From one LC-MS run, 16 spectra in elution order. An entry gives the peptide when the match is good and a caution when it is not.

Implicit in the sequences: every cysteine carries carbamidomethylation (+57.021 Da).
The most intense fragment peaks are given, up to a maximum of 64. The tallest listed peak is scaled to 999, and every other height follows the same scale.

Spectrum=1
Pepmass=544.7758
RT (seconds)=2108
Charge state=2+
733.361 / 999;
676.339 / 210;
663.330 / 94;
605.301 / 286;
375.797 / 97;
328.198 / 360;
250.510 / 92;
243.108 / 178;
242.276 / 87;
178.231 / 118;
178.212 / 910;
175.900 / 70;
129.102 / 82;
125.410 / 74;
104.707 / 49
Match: unassigned
Measured neutral mass: 1087.537 Da

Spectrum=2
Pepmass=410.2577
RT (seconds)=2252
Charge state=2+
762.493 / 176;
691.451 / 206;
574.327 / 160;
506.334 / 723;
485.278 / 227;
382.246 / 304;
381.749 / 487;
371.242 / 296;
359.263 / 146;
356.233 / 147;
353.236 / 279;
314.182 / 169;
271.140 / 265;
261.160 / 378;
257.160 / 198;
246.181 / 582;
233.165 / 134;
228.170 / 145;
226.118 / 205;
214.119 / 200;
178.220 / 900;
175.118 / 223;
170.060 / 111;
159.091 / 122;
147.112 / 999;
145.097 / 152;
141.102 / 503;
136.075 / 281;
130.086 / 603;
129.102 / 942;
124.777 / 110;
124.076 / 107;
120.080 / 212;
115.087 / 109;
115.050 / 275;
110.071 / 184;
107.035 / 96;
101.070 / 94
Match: no reliable match
Measured neutral mass: 818.501 Da

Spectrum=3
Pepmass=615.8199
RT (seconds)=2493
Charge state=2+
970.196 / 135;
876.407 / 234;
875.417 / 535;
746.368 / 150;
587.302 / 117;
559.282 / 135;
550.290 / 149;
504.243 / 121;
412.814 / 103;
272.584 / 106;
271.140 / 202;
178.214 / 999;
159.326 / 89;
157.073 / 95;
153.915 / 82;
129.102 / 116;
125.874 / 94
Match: LK[GG]EELEEAR
ID confidence: 95%
Mods: a diglycine remnant of ubiquitin on K2
Calculated mass: 1229.6252 Da
Mass error: +0.1 ppm
Measured neutral mass: 1229.625 Da
Order not fixed by the main ion series: E4-L5, E6-R9
What each peak is: {"y4": 504.243, "y8²⁺": 559.282, "y6": 746.368, "y7": 875.417}

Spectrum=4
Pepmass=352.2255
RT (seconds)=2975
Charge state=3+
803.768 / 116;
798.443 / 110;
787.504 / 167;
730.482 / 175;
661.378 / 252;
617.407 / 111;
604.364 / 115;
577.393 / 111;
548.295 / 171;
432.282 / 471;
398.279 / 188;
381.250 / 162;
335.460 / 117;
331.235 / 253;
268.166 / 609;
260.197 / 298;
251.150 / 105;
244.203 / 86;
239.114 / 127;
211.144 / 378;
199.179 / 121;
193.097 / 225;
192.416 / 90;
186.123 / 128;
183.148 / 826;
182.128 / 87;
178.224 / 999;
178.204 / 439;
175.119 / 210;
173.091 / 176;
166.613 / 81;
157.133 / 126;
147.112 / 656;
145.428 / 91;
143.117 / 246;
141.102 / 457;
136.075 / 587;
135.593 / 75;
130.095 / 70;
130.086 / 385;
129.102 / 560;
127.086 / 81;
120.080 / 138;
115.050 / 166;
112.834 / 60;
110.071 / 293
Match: no peptide assigned
Measured neutral mass: 1053.655 Da

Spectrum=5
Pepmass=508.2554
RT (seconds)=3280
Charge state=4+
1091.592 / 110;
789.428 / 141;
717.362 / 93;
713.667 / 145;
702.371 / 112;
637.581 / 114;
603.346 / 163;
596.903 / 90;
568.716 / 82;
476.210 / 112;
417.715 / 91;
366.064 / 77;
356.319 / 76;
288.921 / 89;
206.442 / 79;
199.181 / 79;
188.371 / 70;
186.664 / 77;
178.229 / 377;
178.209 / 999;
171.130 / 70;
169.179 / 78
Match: not identified
Measured neutral mass: 2028.992 Da

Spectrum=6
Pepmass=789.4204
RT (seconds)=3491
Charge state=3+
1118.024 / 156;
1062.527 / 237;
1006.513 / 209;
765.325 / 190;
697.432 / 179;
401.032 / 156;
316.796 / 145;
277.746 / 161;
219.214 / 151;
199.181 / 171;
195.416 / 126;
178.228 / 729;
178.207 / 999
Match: ILQTLK[GG]EHQVVVVAGDTGCGK
ID confidence: 60%
Measured neutral mass: 2365.239 Da
What each peak is: {"a2": 199.181, "y8": 765.325, "y18²⁺": 1006.513, "y11": 1062.527}

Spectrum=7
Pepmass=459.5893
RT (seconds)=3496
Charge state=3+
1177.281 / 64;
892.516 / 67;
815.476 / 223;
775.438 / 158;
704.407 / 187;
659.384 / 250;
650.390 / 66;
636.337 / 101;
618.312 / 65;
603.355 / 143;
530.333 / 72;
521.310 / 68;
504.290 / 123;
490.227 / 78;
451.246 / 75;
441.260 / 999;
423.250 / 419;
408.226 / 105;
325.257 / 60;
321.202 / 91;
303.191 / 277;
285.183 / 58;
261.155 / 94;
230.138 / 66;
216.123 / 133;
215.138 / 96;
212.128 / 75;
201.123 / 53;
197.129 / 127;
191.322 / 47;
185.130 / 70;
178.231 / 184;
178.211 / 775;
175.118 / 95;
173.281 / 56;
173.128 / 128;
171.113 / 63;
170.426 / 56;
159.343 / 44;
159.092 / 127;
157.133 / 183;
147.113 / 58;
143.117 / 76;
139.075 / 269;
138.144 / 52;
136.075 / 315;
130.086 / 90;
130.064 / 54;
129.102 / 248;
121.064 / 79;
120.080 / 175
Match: KFLDVTLEAAGGR
ID confidence: 65%
Measured neutral mass: 1375.746 Da
What each peak is: {"imm. F": 120.080, "y1": 175.118, "y5²⁺": 216.123, "b4": 504.290, "b5": 603.355, "b6": 704.407}

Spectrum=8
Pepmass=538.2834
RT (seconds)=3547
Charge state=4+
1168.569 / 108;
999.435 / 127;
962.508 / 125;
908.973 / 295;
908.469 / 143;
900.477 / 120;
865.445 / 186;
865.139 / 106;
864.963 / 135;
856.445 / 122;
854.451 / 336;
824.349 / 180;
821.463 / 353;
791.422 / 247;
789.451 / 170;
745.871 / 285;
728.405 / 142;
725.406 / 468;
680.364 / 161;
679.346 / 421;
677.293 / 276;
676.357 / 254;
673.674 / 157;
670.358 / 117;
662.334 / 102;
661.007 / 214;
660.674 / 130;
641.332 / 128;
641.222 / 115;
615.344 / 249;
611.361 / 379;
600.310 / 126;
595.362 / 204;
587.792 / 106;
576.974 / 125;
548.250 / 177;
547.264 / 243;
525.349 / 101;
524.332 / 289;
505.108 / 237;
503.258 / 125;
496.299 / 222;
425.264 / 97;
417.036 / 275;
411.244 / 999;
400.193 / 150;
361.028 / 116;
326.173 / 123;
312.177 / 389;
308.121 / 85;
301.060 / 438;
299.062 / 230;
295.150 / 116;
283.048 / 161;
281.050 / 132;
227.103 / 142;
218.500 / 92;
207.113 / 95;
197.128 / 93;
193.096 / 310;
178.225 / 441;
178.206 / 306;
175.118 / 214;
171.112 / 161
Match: unidentified
Measured neutral mass: 2149.104 Da

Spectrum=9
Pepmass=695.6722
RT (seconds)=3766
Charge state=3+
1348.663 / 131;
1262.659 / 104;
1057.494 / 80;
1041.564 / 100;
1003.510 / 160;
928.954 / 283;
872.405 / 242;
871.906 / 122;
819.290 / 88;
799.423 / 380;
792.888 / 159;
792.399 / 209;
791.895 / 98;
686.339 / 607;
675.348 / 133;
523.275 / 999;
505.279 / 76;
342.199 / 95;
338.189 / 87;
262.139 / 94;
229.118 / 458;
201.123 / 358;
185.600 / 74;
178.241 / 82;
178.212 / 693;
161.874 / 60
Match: no peptide assigned
Measured neutral mass: 2083.995 Da

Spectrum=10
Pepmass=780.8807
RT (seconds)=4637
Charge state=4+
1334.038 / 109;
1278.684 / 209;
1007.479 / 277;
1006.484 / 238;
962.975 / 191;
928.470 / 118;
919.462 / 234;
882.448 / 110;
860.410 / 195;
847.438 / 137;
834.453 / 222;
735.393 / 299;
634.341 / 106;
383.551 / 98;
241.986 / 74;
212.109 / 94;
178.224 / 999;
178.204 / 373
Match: no peptide assigned
Measured neutral mass: 3119.494 Da

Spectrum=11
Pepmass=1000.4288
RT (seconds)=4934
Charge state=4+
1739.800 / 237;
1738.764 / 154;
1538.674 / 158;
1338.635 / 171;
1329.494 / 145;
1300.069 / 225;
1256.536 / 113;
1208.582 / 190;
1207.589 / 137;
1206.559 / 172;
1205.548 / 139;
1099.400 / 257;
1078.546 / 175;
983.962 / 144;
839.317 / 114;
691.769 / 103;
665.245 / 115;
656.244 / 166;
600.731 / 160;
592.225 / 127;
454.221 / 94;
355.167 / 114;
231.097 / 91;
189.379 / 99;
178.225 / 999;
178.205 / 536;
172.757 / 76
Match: no peptide assigned
Measured neutral mass: 3997.686 Da

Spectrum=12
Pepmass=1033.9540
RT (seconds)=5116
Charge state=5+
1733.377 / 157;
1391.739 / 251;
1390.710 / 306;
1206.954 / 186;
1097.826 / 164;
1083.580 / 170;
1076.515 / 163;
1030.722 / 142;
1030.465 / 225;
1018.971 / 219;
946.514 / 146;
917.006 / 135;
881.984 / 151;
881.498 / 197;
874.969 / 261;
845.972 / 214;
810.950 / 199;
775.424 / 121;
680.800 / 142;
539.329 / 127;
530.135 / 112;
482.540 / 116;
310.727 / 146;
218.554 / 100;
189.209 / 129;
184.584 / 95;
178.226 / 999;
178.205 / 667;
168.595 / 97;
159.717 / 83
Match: no peptide assigned
Measured neutral mass: 5164.734 Da

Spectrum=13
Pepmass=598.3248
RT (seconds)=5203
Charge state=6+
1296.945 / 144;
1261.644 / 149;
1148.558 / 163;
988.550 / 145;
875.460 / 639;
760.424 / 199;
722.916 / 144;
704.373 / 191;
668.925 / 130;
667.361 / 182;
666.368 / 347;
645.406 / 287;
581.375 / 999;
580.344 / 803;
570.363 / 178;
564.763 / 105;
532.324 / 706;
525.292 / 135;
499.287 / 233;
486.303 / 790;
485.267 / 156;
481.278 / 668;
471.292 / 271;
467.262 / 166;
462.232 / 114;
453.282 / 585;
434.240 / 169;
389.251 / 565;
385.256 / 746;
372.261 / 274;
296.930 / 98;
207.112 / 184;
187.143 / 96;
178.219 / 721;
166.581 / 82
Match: unidentified
Measured neutral mass: 3583.905 Da

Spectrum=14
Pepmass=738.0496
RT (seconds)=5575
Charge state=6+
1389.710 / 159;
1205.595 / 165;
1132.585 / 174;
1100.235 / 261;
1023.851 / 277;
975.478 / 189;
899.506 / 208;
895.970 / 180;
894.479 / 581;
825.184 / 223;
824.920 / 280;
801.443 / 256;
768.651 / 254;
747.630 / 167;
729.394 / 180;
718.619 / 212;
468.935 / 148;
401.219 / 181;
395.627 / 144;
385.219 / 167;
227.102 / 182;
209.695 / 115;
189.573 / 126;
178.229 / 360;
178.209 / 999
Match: no peptide assigned
Measured neutral mass: 4422.254 Da

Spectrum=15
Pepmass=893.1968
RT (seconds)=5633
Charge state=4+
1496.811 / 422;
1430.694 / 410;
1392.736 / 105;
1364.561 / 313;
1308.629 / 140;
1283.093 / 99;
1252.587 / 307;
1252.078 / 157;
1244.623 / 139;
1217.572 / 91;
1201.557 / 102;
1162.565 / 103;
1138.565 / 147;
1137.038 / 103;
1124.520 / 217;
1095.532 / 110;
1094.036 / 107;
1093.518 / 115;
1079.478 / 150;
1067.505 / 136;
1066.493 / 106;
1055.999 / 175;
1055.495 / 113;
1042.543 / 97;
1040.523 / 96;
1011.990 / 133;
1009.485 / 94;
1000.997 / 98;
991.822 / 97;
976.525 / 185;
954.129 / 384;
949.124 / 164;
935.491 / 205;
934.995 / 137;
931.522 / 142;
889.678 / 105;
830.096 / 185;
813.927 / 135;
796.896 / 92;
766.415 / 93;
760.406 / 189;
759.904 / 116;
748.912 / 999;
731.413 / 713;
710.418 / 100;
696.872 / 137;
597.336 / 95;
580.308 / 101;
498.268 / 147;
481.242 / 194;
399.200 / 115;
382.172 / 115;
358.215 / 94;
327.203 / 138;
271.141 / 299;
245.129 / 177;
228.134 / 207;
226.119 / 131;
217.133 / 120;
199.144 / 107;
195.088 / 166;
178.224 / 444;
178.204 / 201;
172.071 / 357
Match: unknown
Measured neutral mass: 3568.758 Da

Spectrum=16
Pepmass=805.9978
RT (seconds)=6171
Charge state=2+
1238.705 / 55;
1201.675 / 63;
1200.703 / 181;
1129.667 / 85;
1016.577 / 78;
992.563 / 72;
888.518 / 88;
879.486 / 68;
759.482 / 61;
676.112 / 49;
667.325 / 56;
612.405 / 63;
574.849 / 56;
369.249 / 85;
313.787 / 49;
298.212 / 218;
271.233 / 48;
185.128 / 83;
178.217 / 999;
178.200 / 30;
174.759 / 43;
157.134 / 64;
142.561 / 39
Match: unassigned
Measured neutral mass: 1609.981 Da

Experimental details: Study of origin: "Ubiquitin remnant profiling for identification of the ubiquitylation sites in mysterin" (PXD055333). The sample derives from Homo sapiens. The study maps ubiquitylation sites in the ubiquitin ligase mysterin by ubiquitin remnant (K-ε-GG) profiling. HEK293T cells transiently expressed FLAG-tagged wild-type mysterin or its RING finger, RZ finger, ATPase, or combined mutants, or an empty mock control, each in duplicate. Sample conditions: strain: HEK293T; material: cells; genotype: mysterin RING finger mutant (H4014N) overexpression; extract: K-ε-GG ubiquitin remnant peptide enrichment. Digestion was done with trypsin. Which instrument and fragmentation? Orbitrap Fusion Lumos and HCD.